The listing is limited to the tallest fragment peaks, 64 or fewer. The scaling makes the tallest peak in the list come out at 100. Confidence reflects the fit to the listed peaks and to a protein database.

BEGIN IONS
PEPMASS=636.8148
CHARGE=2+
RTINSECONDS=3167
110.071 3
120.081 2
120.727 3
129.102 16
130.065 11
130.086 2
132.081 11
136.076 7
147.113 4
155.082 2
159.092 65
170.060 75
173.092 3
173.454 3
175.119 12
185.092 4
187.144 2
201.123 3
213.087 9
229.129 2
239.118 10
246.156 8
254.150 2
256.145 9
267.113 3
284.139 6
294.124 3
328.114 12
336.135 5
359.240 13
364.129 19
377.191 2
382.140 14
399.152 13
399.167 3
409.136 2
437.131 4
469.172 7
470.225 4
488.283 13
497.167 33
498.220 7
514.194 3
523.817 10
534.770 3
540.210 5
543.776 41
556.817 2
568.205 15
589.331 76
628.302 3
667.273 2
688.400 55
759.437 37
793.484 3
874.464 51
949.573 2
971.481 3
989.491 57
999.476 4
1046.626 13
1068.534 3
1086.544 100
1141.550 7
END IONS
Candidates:
  WPDDAVTEIAR (0.99)
Molecular formula: C56H85N15O19
Calculated mass: 1271.6146 Da
Error: +0.3 ppm
Share of listed intensity explained: 66%
Organism: Sulfurospirillum multivorans
Measured neutral mass: 1271.615 Da
Order not shown by the fragments: none
Ion assignments:
- 159.092: imm. W
- 175.119: y1
- 185.092: internal PD-CO
- 201.123: internal VT
- 213.087: internal PD
- 229.129: y2-NH3
- 246.156: y2
- 256.145: a2
- 284.139: b2
- 328.114: internal PDD
- 359.240: y3
- 399.152: internal PDDA
- 399.167: b3
- 488.283: y4
- 498.220: internal PDDAV
- 514.194: b4
- 534.770: y10-H2O^2+
- 543.776: y10^2+
- 589.331: y5
- 628.302: precursor-NH3^2+
- 688.400: y6
- 759.437: y7
- 874.464: y8
- 971.481: y9-H2O
- 989.491: y9
- 1068.534: y10-H2O
- 1086.544: y10

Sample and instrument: Species in the dataset: Sulfurospirillum multivorans and Sulfurospirillum cavolei NBRC 109482. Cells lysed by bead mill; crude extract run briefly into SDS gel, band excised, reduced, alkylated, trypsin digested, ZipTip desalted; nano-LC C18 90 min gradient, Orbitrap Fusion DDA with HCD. Protease for the digest: trypsin. Spectra were acquired by HCD fragmentation; the instrument was Orbitrap Fusion.